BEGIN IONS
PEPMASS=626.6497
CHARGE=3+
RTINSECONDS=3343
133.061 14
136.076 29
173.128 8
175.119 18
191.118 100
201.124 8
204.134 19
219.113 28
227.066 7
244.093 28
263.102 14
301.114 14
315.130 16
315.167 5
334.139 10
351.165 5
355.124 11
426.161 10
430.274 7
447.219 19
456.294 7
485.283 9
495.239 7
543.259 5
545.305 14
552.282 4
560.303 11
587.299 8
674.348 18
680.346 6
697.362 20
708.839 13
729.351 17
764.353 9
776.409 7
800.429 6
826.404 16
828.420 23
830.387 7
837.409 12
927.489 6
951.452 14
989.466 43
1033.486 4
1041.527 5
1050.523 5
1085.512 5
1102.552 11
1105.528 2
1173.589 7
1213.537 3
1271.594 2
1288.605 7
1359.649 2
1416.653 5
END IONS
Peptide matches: {"ENRESLVVNYEDLAAR": "98%"}
Modifications: none; Molecular formula: C79H128N24O29; Calculated mass: 1876.9279 Da; Precursor error: -0.3 ppm; Bonds covered: 9 of 15; Protein: DNA replication licensing factor MCM2 (Mcm2, P97310); Position in protein: 225-240; Organism: Mus musculus; Precursor neutral mass: 1876.927 Da
Assigned peaks: {"imm Y": 136.076, "b2": 244.093, "b7": 828.420, "y1": 175.119, "y6": 674.348, "b6": 729.351, "y5": 545.305, "y8": 951.452, "y7": 837.409, "y4": 430.274, "b2-17": 227.066, "a7": 800.429, "b8": 927.489, "y9": 1050.523, "b9": 1041.527, "y9-17": 1033.486}

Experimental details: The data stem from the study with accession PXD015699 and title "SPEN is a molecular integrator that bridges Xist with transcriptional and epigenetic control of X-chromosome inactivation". The specimen is from Mus musculus. Experimental condition: material: nuclear extract; extract: GFP-trap immunoprecipitate. Protease: trypsin. Spectra were recorded on Q Exactive HF-X using HCD fragmentation.